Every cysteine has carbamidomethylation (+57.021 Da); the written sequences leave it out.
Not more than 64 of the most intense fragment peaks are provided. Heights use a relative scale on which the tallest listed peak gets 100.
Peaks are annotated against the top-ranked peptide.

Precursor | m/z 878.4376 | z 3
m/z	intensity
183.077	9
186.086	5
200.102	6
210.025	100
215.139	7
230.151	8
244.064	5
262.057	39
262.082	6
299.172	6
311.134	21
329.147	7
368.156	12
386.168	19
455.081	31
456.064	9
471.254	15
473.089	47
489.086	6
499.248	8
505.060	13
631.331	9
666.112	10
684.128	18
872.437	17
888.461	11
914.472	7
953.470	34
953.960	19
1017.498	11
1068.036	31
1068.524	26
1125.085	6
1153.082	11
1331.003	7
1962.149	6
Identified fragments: 888.461 y7 | 953.470 y15²⁺ | 1017.498 y16²⁺ +K | 1068.036 y17²⁺ +T | 1153.082 y19²⁺ +GI | 329.147 b3 +EAQ | 386.168 b4 +G | 499.248 b5 +I | 914.472 b8 +TKW | 183.077 b2-H2O | 311.134 b3-H2O | 368.156 b4-H2O | 471.254 a5 | 872.437 parent-H2O³⁺ | 299.172 internal QGI
Suggested sequence: EAQGITKWEQGHSHRPQPYVER
Reliability: 90%
Runners-up: none in contention
Molecular formula: C115H173N37O35; Theoretical neutral mass: 2632.2895 Da; Intensity explained: 36%; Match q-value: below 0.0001; Protein: Uncharacterized protein (LtaPh_3662100, A0A640KXH3); Residues: 36-57

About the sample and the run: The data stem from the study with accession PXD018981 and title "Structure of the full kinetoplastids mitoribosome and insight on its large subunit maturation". Organisms in this study: Leishmania tarentolae and Trypanosoma cruzi cruzi. Proteins were proteolysed with trypsin. Run on Q Exactive, fragmented with HCD.